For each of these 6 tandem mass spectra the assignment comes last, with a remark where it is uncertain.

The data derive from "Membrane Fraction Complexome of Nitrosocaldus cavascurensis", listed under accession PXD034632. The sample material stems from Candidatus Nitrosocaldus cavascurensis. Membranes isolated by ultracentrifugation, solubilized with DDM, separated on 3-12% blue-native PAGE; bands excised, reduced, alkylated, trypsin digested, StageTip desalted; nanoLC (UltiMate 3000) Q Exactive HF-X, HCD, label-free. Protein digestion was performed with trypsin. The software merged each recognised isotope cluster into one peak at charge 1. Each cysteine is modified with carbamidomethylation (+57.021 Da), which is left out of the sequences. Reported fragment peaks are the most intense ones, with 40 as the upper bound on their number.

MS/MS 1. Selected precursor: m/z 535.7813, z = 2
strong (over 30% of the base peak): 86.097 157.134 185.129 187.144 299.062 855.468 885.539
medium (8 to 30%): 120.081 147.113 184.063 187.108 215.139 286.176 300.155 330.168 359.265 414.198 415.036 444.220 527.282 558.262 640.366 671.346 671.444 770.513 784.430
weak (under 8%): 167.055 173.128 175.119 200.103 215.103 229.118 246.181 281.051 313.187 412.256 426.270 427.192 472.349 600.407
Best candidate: unassigned

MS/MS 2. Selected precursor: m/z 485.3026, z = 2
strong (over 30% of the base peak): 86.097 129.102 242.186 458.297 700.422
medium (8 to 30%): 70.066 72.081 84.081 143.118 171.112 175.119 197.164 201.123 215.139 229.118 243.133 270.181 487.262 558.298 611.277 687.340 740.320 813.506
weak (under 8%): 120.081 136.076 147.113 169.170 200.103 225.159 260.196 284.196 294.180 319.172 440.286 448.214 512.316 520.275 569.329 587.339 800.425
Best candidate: unknown

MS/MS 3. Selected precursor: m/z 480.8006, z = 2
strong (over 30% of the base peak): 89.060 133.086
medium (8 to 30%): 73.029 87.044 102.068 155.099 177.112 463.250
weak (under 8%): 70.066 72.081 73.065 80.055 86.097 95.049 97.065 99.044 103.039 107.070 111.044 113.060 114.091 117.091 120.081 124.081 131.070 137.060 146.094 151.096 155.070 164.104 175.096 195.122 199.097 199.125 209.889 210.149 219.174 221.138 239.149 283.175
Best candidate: unknown

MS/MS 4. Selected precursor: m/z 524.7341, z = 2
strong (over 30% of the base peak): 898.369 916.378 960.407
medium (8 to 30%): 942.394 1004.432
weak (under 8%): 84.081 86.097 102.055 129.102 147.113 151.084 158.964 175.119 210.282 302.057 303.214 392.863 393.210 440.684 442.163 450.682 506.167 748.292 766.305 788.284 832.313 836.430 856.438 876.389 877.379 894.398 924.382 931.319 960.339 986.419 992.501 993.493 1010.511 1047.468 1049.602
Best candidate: no confident match

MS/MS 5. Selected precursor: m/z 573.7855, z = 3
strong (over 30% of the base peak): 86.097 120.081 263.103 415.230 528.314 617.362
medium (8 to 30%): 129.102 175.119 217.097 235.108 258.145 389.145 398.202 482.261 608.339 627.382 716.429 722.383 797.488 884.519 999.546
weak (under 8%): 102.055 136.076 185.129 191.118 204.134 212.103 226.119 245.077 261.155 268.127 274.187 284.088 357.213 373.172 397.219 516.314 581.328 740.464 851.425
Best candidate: unassigned

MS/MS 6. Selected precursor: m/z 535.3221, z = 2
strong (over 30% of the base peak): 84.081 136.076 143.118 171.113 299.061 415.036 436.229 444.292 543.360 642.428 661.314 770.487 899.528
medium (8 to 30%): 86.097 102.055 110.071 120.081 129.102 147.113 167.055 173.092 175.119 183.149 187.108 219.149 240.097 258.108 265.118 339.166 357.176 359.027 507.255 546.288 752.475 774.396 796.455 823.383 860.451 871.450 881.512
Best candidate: unknown